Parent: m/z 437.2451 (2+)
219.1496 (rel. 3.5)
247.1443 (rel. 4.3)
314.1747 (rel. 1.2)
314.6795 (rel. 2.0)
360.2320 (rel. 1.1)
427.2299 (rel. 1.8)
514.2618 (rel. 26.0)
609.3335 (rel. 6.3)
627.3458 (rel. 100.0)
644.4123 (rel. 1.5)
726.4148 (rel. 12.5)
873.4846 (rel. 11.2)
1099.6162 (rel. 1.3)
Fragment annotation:
* 627.3458 = y5
* 514.2618 = y4
* 726.4148 = y6
* 873.4846 = precursor
* 609.3335 = y5-H2O
* 247.1443 = b2
* 219.1496 = a2
* 427.2299 = y3
* 314.1747 = y5++
* 360.2320 = b3
Best hit: FVLSK[hydroxyisobutyryl]GH (confidence 0.90)
Modifications: hydroxyisobutyrylation on K5
Theoretical neutral mass: 872.4756 Da
Mass error: +0.1 ppm
Explained intensity: 97%
Cleavages seen: 4 of 6
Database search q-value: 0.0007
Order not shown by the fragments: K5-H7

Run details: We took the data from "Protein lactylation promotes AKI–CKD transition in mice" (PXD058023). The sample is from Mus musculus. Sample conditions: material: kidney. Proteolytic enzyme: trypsin. Spectra were acquired on timsTOF Pro. The software merged each recognised isotope cluster into one peak at charge 1.